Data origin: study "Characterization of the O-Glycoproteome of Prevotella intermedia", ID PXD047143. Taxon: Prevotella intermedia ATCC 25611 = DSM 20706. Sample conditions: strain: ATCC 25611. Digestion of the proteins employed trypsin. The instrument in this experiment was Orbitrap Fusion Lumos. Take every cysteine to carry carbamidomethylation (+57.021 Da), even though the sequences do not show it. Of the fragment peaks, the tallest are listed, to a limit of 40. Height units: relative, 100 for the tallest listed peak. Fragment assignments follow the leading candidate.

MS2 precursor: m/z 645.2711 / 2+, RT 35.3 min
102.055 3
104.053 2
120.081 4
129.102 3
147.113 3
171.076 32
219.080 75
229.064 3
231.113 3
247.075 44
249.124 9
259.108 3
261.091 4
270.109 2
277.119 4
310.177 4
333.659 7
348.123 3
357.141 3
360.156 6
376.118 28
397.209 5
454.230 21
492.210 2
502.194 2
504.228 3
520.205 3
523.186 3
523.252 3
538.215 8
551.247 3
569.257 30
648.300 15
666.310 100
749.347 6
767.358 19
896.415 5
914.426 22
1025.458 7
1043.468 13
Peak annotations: 147.113 is y1, 310.177 is y2, 397.209 is y3, 454.230 is y4, 569.257 is y5, 666.310 is y6, 333.659 is y6++, 767.358 is y7, 914.426 is y8, 1043.468 is y9, 247.075 is b2, 376.118 is b3, 523.186 is b4, 129.102 is y1-H2O, 551.247 is y5-H2O, 648.300 is y6-H2O, 749.347 is y7-H2O, 896.415 is y8-H2O, 1025.458 is y9-H2O, 229.064 is b2-H2O, 219.080 is a2, 348.123 is a3, 231.113 is internal-FT-H2O, 249.124 is internal-FT, 259.108 is internal-EF-H2O, 261.091 is internal-ME, 270.109 is internal-PDG, 277.119 is internal-EF, 357.141 is internal-PDGS, 520.205 is internal-PDGSY, 102.055 is Imm-E, 104.053 is Imm-M, 120.081 is Imm-F
Top candidate: DMEFTPDGSYK
Conf.: 0.99
Elemental formula: C56H80N12O21S; Matched intensity: 89%; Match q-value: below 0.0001; Protein's organism: Prevotella intermedia; Order not fixed by the main ion series: D1-M2